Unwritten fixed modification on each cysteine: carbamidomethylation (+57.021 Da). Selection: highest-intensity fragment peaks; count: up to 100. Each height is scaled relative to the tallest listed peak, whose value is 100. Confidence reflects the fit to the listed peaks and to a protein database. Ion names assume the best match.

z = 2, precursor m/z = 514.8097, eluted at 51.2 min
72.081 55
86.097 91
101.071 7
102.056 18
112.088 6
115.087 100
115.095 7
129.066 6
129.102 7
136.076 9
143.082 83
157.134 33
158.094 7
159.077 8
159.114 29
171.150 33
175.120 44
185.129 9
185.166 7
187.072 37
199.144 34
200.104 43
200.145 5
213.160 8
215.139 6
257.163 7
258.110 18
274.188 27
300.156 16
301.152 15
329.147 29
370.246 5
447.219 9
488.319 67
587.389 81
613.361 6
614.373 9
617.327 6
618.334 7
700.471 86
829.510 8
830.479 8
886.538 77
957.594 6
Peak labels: 72.081 (imm(V)) | 86.097 (imm(L/I)) | 101.071 (AG-CO internal) | 102.056 (imm(E)) | 112.088 (imm(R-NH3)) | 115.087 (a2) | 129.066 (AG internal) | 143.082 (b2) | 158.094 (y1-NH3) | 159.077 (GE-CO internal) | 175.120 (y1) | 185.166 (LV-CO internal) | 187.072 (GE internal) | 200.104 (b3) | 213.160 (LV internal) | 215.139 (TL internal) | 257.163 (y2-NH3) | 258.110 (AGE internal) | 274.188 (y2) | 300.156 (GEL internal) | 301.152 (a4) | 329.147 (b4) | 370.246 (y3-NH3) | 488.319 (y4) | 587.389 (y5) | 700.471 (y6) | 829.510 (y7) | 886.538 (y8)
Candidate peptides:
* AAGELVTLVR - 0.99
PTMs: none | Monoisotopic mass: 1027.6026 Da | Neutral mass: 1027.605 Da

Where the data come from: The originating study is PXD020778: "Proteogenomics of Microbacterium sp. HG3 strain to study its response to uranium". This sample is of Microbacterium sp. origin. The sample: strain: HG3. Digestion: trypsin. MS/MS acquired on Q Exactive HF.